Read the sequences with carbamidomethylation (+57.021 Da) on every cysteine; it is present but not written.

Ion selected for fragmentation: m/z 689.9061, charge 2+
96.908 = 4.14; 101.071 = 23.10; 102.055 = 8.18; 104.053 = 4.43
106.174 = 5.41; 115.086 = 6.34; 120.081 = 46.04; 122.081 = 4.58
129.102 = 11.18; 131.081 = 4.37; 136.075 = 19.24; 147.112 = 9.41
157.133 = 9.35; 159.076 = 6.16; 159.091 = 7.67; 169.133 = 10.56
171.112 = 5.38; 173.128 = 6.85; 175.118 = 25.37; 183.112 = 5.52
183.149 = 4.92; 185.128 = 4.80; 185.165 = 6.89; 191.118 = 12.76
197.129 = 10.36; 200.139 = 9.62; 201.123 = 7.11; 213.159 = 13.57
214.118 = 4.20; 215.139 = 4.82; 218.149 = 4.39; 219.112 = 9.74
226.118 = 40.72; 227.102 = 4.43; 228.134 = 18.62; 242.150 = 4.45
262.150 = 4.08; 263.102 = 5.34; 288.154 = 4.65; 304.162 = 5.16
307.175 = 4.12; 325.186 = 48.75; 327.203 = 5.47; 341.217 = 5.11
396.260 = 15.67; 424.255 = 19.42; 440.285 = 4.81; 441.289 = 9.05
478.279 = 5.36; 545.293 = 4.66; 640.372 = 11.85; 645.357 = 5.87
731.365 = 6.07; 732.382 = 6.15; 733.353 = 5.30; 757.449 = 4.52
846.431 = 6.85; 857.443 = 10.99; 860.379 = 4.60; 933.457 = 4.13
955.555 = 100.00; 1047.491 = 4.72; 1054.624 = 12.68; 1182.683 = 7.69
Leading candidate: VPQVPTQVEILR
Posterior probability: 0.99
Modified residues: none; Formula: C62H107N17O18; Monoisotopic mass: 1377.7980 Da; Error: -0.3 ppm; Share of listed intensity explained: 43%
Fragment ions:
955.555,y8
325.186,b3
175.118,y1
101.071,imm(Q)
424.255,b4
396.260,a4
1054.624,y9
640.372,y11²⁺
169.133,a2
197.129,b2
102.055,imm(E)
1182.683,y10
478.279,y8²⁺
757.449,y6
307.175,b3-H2O

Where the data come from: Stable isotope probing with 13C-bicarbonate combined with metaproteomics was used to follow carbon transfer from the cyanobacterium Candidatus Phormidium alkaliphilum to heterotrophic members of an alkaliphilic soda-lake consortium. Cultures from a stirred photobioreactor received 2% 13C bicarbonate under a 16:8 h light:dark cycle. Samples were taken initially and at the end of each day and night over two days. Sample conditions: organism: cyanobacterial consortium (Candidatus Phormidium alkaliphilum with heterotrophic bacteria); material: cell pellet; treatment: 13C-bicarbonate (2% 13C); setting: stirred photobioreactor, 16:8 h light:dark. The proteins underwent trypsin digestion. Instrument = Q Exactive; fragmentation = HCD.